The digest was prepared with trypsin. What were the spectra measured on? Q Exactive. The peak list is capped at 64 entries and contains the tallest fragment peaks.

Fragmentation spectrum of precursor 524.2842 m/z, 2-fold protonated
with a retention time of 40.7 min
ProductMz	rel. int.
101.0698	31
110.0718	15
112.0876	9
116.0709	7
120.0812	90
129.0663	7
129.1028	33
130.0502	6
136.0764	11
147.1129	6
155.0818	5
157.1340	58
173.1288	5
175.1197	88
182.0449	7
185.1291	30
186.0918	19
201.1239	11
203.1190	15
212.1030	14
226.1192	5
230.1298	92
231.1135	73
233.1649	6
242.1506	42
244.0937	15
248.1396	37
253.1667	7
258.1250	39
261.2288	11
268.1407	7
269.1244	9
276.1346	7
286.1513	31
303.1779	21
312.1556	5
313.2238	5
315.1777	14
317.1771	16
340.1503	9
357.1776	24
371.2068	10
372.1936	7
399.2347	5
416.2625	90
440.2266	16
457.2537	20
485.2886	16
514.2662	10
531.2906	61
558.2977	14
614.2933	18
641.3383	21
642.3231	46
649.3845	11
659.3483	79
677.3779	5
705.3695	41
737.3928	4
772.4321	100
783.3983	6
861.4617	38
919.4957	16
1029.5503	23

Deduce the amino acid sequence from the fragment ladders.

Precursor (2+) at m/z 524.2842: neutral mass 1046.554 Da.

Here is the y series, read from the C-terminus and starting from water plus a proton (19.018):
y1 175.1197: +156.1019 = R
y2 303.1779: +128.0582 = Q
y3 416.2625: +113.0846 = L/I
y4 531.2906: +115.0281 = D
y5 659.3483: +128.0577 = Q
y6 772.4321: +113.0838 = L/I
y7 919.4957: +147.0636 = F
Going from the last y ion to the whole peptide (MH+): 128.07 = Q

Match = QFLQDIQR, mass (calc.) = 1046.551 Da. Caveat: nothing in these steps tells L from I.

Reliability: secure, 99%
Marked peaks:
ion	m/z
y6	772.4321
Imm-F	120.0812
y3	416.2625
y1	175.1197
y5	659.3483
y4	531.2906
y5-NH3	642.3231
b2-H2O	258.1250
a2	248.1396
a1	101.0698
y2-NH3	286.1513
internal LQD	357.1776
y5-H2O	641.3383
y2	303.1779
b5-H2O	614.2933
y7	919.4957
internal QD	244.0937
b3-H2O	371.2068
y4-NH3	514.2662
Imm-R-NH3	112.0876
b3-NH3	372.1936
b2	276.1346
y3-NH3	399.2347
Looks chimeric with: ALGVFTPNAR/2 at m/z 523.29, with b2 185.1291, b3 242.1506, y4 457.2537, y5 558.2977, y6 705.3695, y8 861.4617